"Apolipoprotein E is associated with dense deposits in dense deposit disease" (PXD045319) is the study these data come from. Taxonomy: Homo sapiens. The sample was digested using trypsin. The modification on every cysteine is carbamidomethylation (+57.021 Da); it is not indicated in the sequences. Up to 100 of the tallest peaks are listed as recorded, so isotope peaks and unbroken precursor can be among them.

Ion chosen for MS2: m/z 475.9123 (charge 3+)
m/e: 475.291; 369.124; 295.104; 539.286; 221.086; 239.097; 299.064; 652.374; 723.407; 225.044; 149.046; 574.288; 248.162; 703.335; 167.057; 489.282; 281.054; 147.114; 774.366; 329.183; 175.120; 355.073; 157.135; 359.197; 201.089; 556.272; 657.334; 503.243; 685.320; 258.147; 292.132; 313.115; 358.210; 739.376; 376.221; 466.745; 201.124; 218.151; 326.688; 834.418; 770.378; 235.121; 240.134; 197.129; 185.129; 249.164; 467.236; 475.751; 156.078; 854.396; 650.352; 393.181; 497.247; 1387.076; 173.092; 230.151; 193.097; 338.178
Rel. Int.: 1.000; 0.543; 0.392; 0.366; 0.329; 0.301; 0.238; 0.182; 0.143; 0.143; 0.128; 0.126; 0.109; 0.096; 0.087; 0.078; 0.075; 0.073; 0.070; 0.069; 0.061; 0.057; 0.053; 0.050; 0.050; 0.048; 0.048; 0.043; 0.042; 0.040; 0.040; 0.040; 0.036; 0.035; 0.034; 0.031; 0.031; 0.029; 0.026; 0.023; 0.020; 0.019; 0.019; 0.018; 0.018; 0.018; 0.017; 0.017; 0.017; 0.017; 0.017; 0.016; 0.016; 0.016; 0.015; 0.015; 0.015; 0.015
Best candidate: SSKAEAEALYQTK
Match confidence: 0.99
Next best: nothing close
Mods: none
Chemical formula: C61H100N16O23
Theoretical neutral mass: 1424.7147 Da
Precursor mass error: +0.2 ppm
Bond coverage: 8 of 12
Neutral mass: 1424.715 Da
Annotated peaks: 147.114 y1; 230.151 y2-H2O; 248.162 y2; 249.164 y2 M+1; 326.688 y5++; 329.183 int KAE; 358.210 y3-H2O; 359.197 y3-NH3; 376.221 y3; 393.181 int YQT; 503.243 b5; 539.286 y4; 556.272 b6-H2O; 574.288 b6; 652.374 y5; 685.320 b7-H2O; 703.335 b7; 723.407 y6; 774.366 b8